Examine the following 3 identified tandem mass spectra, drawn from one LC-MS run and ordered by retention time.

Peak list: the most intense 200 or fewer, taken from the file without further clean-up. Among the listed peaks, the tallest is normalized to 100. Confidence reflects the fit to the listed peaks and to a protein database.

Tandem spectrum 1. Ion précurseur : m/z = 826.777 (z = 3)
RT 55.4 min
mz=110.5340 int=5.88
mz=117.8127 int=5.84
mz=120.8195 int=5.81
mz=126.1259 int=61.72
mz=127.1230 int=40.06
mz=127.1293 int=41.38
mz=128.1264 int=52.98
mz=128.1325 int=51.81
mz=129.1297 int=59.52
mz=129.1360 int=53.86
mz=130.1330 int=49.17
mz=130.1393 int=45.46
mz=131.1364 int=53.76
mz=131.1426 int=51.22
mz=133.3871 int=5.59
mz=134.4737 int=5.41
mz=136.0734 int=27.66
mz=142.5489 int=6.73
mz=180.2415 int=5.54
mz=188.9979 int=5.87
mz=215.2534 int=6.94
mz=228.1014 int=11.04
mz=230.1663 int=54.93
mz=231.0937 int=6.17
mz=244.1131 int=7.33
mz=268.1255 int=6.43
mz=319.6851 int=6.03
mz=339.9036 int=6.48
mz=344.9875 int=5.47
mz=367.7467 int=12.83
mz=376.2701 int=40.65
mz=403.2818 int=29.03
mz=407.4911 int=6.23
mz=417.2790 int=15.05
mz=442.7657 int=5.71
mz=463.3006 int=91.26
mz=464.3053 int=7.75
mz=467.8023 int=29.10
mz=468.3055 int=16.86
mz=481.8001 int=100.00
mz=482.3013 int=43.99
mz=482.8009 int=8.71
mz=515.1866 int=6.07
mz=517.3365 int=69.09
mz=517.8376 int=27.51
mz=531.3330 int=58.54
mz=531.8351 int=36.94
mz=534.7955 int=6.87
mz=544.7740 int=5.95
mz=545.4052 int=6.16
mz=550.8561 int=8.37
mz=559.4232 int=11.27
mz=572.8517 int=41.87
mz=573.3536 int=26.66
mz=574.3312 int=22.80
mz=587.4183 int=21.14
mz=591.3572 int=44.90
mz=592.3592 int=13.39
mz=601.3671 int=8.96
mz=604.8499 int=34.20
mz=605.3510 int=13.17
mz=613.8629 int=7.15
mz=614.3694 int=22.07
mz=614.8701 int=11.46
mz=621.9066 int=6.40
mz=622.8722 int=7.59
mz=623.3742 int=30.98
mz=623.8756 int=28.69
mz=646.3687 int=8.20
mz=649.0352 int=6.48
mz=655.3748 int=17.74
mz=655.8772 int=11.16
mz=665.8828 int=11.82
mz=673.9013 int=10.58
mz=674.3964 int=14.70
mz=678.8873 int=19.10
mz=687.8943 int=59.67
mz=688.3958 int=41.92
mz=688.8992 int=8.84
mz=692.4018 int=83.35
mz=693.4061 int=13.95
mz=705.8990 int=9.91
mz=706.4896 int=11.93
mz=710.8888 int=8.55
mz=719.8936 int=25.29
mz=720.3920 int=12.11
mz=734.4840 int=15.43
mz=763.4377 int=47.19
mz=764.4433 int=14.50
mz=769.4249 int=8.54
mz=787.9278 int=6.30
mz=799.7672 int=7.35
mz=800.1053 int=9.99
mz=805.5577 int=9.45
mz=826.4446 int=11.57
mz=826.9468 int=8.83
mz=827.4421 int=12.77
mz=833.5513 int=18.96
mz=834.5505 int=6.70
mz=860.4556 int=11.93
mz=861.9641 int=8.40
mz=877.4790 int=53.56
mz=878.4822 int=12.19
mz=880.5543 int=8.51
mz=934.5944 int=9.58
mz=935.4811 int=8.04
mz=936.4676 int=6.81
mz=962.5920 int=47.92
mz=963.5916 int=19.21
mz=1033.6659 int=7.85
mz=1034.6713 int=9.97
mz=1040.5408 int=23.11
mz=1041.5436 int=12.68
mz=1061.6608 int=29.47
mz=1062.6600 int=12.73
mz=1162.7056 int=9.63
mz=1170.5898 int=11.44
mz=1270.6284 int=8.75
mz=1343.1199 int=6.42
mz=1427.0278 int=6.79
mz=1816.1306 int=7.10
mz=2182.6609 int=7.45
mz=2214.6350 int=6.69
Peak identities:
- reporter ion, 126.1259
- reporter ion, 127.1230
- reporter ion, 127.1293
- reporter ion, 128.1264
- reporter ion, 128.1325
- reporter ion, 129.1297
- reporter ion, 129.1360
- reporter ion, 130.1330
- reporter ion, 130.1393
- reporter ion, 131.1364
- reporter ion, 131.1426
- imm(Y), 136.0734
- tag ion, 230.1663
- int TE, 231.0937
- b2^2, 367.7467
- y1, 376.2701
- b3^2, 417.2790
- y2, 463.3006
- y2 M+1, 464.3053
- b4^2, 481.8001
- b4^2 M+1, 482.3013
- b4^2 M+2, 482.8009
- b5^2, 531.3330
- b5^2 M+1, 531.8351
- a1, 559.4232
- y3-NH3, 574.3312
- b1, 587.4183
- y3, 591.3572
- y3 M+1, 592.3592
- b6^2, 604.8499
- b6^2 M+1, 605.3510
- b7-H2O^2, 646.3687
- b7^2, 655.3748
- b7^2 M+1, 655.8772
- y4-H2O, 674.3964
- y4, 692.4018
- y4 M+1, 693.4061
- a2, 706.4896
- b8-H2O^2, 710.8888
- b8^2, 719.8936
- b8^2 M+1, 720.3920
- b2, 734.4840
- y5, 763.4377
- y5 M+1, 764.4433
- a3, 805.5577
- b3, 833.5513
- b3 M+1, 834.5505
- y6-NH3, 860.4556
- y6, 877.4790
- y6 M+1, 878.4822
- a4, 934.5944
- b12-H2O^2, 935.4811
- b4, 962.5920
- b4 M+1, 963.5916
- a5, 1033.6659
- a5 M+1, 1034.6713
- y7, 1040.5408
- y7 M+1, 1041.5436
- b5, 1061.6608
- b5 M+1, 1062.6600
- y9, 1270.6284
Match: [+229.1629]-K[+229.1629]FVEVM[+15.9949]TEYNATQSK[+229.1629]
Conf.: very strong, 99%
Molecular formula: C102[13C]12H183N22[15N]3O33S | Theoretical neutral mass: 2477.3444 Da | Observed mass: 2477.309 Da

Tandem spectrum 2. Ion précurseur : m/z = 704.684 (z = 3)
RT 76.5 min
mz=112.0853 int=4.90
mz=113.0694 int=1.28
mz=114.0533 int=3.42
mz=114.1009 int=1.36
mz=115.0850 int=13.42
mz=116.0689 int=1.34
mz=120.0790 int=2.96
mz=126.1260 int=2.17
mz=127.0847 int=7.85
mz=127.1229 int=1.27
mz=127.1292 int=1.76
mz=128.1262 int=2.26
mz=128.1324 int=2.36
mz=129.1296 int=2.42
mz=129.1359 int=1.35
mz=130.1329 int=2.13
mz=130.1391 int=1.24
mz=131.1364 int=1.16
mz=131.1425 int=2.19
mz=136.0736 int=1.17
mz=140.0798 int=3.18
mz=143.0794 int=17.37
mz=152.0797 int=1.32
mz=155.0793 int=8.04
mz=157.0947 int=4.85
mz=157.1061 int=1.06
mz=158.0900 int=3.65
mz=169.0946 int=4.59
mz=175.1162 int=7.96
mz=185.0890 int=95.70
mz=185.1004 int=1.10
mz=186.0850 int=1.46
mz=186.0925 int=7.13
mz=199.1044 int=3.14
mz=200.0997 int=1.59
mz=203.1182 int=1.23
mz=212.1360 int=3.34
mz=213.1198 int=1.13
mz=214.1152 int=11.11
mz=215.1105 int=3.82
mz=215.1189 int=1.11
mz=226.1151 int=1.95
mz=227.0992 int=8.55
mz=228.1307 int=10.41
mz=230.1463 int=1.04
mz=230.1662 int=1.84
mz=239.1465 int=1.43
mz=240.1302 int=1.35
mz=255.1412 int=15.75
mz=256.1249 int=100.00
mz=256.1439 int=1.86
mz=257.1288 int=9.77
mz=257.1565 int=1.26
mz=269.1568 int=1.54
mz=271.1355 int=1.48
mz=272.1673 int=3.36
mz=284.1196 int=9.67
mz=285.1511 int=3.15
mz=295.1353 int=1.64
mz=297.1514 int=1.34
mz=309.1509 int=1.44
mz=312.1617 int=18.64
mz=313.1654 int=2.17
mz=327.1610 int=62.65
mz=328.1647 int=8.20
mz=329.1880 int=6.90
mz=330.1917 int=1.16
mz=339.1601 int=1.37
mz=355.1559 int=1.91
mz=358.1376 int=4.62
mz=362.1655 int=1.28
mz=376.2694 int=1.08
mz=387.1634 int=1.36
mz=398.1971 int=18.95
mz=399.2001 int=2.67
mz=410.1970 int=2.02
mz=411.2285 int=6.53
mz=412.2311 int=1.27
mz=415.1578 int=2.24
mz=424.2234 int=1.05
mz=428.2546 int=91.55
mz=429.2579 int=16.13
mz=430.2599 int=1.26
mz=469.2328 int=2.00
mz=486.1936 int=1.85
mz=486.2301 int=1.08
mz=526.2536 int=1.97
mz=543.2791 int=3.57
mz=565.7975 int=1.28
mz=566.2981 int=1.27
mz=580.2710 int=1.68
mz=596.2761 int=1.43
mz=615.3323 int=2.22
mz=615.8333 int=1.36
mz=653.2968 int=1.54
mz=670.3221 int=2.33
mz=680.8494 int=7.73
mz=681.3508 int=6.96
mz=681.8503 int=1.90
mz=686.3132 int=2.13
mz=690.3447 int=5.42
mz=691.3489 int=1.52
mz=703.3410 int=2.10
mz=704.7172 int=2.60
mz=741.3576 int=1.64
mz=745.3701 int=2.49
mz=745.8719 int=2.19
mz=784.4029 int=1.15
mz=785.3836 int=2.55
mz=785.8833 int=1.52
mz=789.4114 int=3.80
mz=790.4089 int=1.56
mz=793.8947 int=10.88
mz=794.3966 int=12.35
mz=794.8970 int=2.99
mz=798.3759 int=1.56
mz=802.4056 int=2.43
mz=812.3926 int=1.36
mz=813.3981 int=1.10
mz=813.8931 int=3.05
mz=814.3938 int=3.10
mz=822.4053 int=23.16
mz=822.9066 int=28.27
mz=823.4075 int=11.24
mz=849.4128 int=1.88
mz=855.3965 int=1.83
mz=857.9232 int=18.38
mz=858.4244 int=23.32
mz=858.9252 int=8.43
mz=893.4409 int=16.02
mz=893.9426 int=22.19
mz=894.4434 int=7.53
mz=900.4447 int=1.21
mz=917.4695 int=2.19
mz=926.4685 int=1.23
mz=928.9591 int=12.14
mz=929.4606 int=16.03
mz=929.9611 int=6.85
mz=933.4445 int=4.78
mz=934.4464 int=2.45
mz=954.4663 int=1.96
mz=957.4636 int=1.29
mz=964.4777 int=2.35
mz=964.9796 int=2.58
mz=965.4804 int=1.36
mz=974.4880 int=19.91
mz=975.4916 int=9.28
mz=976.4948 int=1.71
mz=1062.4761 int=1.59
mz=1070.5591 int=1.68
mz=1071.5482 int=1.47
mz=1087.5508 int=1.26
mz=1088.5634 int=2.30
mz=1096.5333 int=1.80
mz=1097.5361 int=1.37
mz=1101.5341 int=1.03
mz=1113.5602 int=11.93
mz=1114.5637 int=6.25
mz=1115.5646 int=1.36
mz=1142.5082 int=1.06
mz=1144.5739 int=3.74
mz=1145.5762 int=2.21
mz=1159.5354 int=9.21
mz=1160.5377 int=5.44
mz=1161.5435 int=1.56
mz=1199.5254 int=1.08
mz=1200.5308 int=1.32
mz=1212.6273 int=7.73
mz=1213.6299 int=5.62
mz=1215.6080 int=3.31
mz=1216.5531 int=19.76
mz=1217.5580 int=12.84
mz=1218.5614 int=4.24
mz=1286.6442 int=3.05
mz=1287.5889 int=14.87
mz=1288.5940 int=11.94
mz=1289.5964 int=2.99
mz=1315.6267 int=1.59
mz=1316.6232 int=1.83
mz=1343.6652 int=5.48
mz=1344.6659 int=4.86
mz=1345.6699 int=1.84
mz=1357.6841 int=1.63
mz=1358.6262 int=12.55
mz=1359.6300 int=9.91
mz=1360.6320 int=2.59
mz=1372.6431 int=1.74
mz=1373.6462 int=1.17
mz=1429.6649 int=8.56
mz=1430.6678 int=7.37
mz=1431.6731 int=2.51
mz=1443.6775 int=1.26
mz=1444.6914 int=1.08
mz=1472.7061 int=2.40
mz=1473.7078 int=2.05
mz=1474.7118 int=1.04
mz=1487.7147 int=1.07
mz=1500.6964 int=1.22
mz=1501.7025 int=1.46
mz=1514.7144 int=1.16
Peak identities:
- imm(R-NH3), 112.0853
- b1, 114.0533
- int AA-CO, 115.0850
- imm(F), 120.0790
- reporter ion, 126.1260
- int GP-CO, 127.0847
- reporter ion, 127.1229
- reporter ion, 127.1292
- reporter ion, 128.1262
- reporter ion, 128.1324
- reporter ion, 129.1296
- reporter ion, 129.1359
- reporter ion, 130.1329
- reporter ion, 130.1391
- reporter ion, 131.1364
- reporter ion, 131.1425
- int AA, 143.0794
- int GP, 155.0793
- a2, 157.0947
- y1-H2O, 157.1061
- y1-NH3, 158.0900
- y1, 175.1162
- b2, 185.0890
- int GQ, 186.0850
- b2 M+1, 186.0925
- int PE-CO, 199.1044
- int AAG, 200.0997
- int AAA, 214.1152
- int AAA M+1, 215.1189
- int AGP, 226.1151
- int PE, 227.0992
- a3, 228.1307
- y2-NH3, 255.1412
- b3, 256.1249
- y2-NH3 M+1, 256.1439
- b3 M+1, 257.1288
- int AAAG, 271.1355
- y2, 272.1673
- int GPE, 284.1196
- int GQV, 285.1511
- int AAGP, 297.1514
- b4-H2O, 309.1509
- y3-NH3, 312.1617
- y3-NH3 M+1, 313.1654
- b4, 327.1610
- b4 M+1, 328.1647
- y3, 329.1880
- y3 M+1, 330.1917
- int AGPE, 355.1559
- int PEM, 358.1376
- int VFD, 362.1655
- b5, 398.1971
- b5 M+1, 399.2001
- y4-NH3, 411.2285
- y4-NH3 M+1, 412.2311
- int GPEM, 415.1578
- y4, 428.2546
- y4 M+1, 429.2579
- y4 M+2, 430.2599
- b6, 469.2328
- b7, 526.2536
- y5, 543.2791
- y10^2, 565.7975
- y10^2 M+1, 566.2981
- y11^2, 615.3323
- y11^2 M+1, 615.8333
- int PEMVRG, 670.3221
- y12^2, 680.8494
- y12^2 M+1, 681.3508
- y12^2 M+2, 681.8503
- y6, 690.3447
- y6 M+1, 691.3489
- y13^2, 745.3701
- y13^2 M+1, 745.8719
- b16^2, 785.3836
- b16^2 M+1, 785.8833
- y7, 789.4114
- y7 M+1, 790.4089
- y14^2, 793.8947
- y14^2 M+1, 794.3966
- y14^2 M+2, 794.8970
- y15-NH3^2, 813.8931
- y15-NH3^2 M+1, 814.3938
- y15^2, 822.4053
- y15^2 M+1, 822.9066
- y15^2 M+2, 823.4075
- y16-NH3^2, 849.4128
- y16^2, 857.9232
- y16^2 M+1, 858.4244
- y16^2 M+2, 858.9252
- y17^2, 893.4409
- y17^2 M+1, 893.9426
- y17^2 M+2, 894.4434
- y8-NH3, 900.4447
- y8, 917.4695
- y18^2, 928.9591
- y18^2 M+1, 929.4606
- y18^2 M+2, 929.9611
- y9-NH3, 957.4636
- y19^2, 964.4777
- y19^2 M+1, 964.9796
- y19^2 M+2, 965.4804
- y9, 974.4880
- y9 M+1, 975.4916
- y9 M+2, 976.4948
- y10-NH3, 1113.5602
- y10-NH3 M+1, 1114.5637
- y10-NH3 M+2, 1115.5646
- y11-NH3, 1212.6273
- y11-NH3 M+1, 1213.6299
- y12-NH3, 1343.6652
- y12-NH3 M+1, 1344.6659
- y12-NH3 M+2, 1345.6699
- y13-NH3, 1472.7061
- y13-NH3 M+1, 1473.7078
- y13-NH3 M+2, 1474.7118
Match: [+42.0106]-AAAAAAGPEMVRGQVFDVGPR
Conf.: very strong, 99%
Molecular formula: C91H146N28O28S | Theoretical neutral mass: 2111.0582 Da | Observed mass: 2111.030 Da

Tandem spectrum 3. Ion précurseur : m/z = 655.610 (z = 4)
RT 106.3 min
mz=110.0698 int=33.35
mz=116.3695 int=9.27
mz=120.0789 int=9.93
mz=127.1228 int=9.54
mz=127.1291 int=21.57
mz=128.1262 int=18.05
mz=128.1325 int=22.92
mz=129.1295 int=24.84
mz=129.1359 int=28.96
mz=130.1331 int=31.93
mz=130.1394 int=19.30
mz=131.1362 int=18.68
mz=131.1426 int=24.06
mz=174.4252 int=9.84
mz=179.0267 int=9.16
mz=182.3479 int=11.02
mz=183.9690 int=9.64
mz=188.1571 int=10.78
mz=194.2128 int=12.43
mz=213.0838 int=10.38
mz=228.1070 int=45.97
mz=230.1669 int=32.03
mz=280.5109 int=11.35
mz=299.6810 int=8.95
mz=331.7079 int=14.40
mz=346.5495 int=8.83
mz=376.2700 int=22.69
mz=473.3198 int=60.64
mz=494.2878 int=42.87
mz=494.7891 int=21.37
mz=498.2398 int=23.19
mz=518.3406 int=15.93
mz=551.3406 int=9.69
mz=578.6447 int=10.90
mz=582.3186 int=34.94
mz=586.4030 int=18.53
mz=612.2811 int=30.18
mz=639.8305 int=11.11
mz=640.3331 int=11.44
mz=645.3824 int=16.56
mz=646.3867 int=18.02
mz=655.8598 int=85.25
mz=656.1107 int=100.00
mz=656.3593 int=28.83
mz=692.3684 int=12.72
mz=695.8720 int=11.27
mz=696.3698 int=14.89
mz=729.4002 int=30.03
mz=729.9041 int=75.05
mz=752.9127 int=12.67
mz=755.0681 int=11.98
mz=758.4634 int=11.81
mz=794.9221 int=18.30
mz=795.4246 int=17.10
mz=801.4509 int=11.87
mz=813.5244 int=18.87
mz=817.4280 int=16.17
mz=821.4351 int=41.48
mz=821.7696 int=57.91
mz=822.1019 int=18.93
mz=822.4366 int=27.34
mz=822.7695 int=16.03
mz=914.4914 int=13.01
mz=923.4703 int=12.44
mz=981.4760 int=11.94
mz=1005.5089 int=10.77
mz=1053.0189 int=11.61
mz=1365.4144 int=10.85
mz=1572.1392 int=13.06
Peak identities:
- reporter ion, 127.1228
- reporter ion, 127.1291
- reporter ion, 128.1262
- reporter ion, 128.1325
- reporter ion, 129.1295
- reporter ion, 129.1359
- reporter ion, 130.1331
- reporter ion, 130.1394
- reporter ion, 131.1362
- reporter ion, 131.1426
- tag ion, 230.1669
- b3^2, 331.7079
- y1, 376.2700
- b6^2, 494.2878
- b6^2 M+1, 494.7891
- y3, 518.3406
- b3-NH3, 645.3824
- y10^2, 695.8720
- y10^2 M+1, 696.3698
- b10^2, 729.4002
- b4-NH3, 758.4634
- b11^2, 794.9221
- b11^2 M+1, 795.4246
Match: [+229.1629]-YLRIPDEIIDMVREEAAK[+229.1629]
Conf.: strong, 90%
Molecular formula: C111[13C]8H197N27[15N]2O34S | Theoretical neutral mass: 2618.4508 Da | Observed mass: 2618.411 Da

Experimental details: This one is from Mus musculus. Sample conditions: run type: fraction series; material: striatum; mixed conditions: vehicle + L-dopa and sitagliptin + L-dopa; fraction: fraction 11. Proteolysis: trypsin. Fragmentation by HCD; spectra measured on Orbitrap Exploris 240.